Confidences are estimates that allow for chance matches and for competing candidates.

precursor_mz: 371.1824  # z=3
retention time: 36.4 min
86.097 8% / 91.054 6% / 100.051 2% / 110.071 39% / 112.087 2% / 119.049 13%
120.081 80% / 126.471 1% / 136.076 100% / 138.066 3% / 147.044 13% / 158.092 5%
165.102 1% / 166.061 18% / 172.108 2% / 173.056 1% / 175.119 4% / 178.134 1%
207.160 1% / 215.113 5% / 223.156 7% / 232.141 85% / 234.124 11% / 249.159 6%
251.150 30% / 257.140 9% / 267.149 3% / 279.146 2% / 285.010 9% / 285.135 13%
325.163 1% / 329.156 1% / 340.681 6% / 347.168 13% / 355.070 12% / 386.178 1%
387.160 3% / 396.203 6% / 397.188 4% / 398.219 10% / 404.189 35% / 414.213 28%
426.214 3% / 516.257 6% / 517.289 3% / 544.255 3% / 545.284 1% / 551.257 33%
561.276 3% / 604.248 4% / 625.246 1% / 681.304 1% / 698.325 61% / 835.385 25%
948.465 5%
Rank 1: YIHFFGDGR (99%)
Mods: none; Precursor error: +0.6 ppm; Explained intensity: 83%; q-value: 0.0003; Peptide ends: one end was not made by the enzyme; Order not shown by the fragments: none
Identified fragments: imm L/I 86.097, imm H 110.071, imm R-NH3 112.087, imm F 120.081, imm Y 136.076, y1-NH3 158.092, internal-GD 173.056, y1 175.119, y2-NH3 215.113, internal-IH-CO 223.156, y2 232.141, a2 249.159, internal-IH 251.150, internal-HF-CO 257.140, internal-HF 285.135, y3-H2O 329.156, y3 347.168, y4-H2O 386.178, y4-NH3 387.160, b3-H2O 396.203, internal-IHF 398.219, y4 404.189, b3 414.213, internal-IHFF 545.284, y5 551.257, b4 561.276, y6-NH3 681.304, y6 698.325, y7 835.385, y8 948.465

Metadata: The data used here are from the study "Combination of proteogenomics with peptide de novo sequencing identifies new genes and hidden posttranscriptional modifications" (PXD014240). organism=Sordaria macrospora. Proteolytic enzyme: trypsin.